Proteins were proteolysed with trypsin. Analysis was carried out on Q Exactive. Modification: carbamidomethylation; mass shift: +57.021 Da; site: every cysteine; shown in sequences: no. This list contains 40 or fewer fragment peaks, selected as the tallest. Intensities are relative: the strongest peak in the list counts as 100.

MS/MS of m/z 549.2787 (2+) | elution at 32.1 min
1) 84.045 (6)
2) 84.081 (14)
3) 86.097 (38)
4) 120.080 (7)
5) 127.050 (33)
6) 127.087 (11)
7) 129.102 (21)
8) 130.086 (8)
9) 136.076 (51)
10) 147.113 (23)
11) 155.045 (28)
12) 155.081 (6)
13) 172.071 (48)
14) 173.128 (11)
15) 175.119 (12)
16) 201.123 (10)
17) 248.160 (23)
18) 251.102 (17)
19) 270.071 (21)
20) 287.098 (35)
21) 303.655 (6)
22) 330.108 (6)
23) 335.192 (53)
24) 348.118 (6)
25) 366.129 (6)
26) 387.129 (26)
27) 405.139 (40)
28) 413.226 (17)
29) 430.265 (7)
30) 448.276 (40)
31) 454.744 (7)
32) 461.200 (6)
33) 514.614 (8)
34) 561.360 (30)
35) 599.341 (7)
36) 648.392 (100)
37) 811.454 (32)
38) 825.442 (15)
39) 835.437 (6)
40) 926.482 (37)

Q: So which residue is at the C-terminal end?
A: K, lysine.

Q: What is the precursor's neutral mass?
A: The neutral mass is 1096.543 Da, from (m/z − 1.00728) × 2.

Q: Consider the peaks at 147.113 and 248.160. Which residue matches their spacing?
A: They sit 101.047 apart, and that matches threonine (T) (residue mass 101.048).

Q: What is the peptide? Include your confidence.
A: GNDYSILSTK 0.99

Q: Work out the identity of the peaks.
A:
648.392  y6
335.192  y3
136.076  imm Y
172.071  b2
448.276  y4
86.097  imm L/I
926.482  y8
287.098  b3
811.454  y7
561.360  y5
155.045  b2-NH3
147.113  y1
248.160  y2
129.102  y1-H2O
270.071  b3-NH3
251.102  YS internal
84.081  imm K-NH3
173.128  SI-CO internal
201.123  SI internal
130.086  y1-NH3
430.265  y4-H2O
454.744  y8-H2O^2
348.118  DYS-H2O internal
366.129  DYS internal

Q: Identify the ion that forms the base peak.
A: The peak at m/z 648.392 is the ion y6, which here means the last 6 residues (SILSTK), charge 1+.

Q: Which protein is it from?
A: Argininosuccinate synthase (argG, A0AA88Z341, Burkholderia cepacia), residues 367 to 376; the same sequence is also encoded elsewhere (other genes: 1).